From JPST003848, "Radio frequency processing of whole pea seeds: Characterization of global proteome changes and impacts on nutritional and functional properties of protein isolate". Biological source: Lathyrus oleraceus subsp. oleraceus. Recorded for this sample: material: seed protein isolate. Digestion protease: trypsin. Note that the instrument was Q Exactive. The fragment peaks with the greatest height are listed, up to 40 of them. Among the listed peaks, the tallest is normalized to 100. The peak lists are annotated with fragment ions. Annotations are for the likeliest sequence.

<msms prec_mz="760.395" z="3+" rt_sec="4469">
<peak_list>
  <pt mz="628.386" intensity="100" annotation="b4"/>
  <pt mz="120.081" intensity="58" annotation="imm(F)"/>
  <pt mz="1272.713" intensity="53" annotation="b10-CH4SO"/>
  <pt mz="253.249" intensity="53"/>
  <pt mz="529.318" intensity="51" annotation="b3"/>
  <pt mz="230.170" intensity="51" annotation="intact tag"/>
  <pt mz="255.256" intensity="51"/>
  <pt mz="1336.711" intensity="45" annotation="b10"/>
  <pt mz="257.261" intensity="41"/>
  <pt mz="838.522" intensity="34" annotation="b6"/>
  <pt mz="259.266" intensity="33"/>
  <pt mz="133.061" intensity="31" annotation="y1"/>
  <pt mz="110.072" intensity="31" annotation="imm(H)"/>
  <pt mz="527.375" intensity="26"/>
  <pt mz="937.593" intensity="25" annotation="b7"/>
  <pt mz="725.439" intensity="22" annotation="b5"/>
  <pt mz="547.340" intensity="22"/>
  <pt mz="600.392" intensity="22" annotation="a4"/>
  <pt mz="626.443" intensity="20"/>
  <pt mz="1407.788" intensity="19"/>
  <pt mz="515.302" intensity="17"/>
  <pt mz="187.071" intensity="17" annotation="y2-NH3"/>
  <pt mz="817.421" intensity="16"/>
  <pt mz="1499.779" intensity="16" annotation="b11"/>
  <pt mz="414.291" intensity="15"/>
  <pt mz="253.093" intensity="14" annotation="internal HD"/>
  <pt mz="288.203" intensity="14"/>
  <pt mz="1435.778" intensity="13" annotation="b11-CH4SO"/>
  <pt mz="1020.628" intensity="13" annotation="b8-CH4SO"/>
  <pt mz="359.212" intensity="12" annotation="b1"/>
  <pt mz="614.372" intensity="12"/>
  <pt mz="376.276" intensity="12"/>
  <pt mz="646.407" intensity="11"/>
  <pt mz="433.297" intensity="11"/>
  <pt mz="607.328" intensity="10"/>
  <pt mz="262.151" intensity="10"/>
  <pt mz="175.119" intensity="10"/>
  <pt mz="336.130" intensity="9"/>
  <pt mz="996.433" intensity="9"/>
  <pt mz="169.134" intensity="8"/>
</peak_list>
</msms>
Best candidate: [+229.1629]-ELGVPIVM[+15.9949]HDYLTGGFTAN (more likely than not, 75%); alternatively [+229.1629]-ELGVPIVMH[+15.9949]DYLTGGFTAN (less likely, 20%)
The site of the modification is ambiguous.
Neutral mass: 2278.163 Da